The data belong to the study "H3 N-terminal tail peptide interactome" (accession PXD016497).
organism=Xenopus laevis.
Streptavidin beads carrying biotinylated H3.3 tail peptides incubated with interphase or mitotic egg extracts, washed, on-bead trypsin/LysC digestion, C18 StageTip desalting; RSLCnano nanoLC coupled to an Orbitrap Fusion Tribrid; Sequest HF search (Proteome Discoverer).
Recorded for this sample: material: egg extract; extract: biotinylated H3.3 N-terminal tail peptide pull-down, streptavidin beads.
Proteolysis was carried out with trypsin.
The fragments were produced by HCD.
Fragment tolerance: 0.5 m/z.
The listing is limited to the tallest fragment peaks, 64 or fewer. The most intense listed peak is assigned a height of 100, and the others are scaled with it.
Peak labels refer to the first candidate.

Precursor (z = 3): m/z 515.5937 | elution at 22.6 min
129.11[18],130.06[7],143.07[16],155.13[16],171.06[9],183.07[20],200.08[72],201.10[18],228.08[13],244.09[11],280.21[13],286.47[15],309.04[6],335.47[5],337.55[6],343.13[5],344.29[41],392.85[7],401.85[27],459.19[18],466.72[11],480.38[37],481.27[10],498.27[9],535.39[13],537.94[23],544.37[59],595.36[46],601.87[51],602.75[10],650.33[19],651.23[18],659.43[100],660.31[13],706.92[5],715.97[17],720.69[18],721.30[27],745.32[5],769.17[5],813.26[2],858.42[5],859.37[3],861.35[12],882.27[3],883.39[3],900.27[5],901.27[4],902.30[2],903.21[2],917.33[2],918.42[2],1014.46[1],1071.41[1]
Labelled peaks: y7++ 459.19, y9++ +GI 544.37, y10++ +D 601.87, y11++ +D 659.43, y12++ +L 715.97, b2 +NL 228.08, b3 +D 343.13, b8 858.42, y1-H2O 129.11, y6-H2O++ 392.85, y9-H2O++ 535.39, y11-H2O++ 650.33, y12-H2O++ 706.92, b5-NH3 498.27, a2 200.08, y8+++ or y5++ 344.29, y6++ or y10+++ 401.85
Shortlist: {"NLDDGIDDDRLRK": "firm"}
Mods: none | Theoretical neutral mass: 1543.7590 Da | Error: +0.1 ppm | Matched intensity: 54% | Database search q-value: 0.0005 | Precursor neutral mass: 1543.759 Da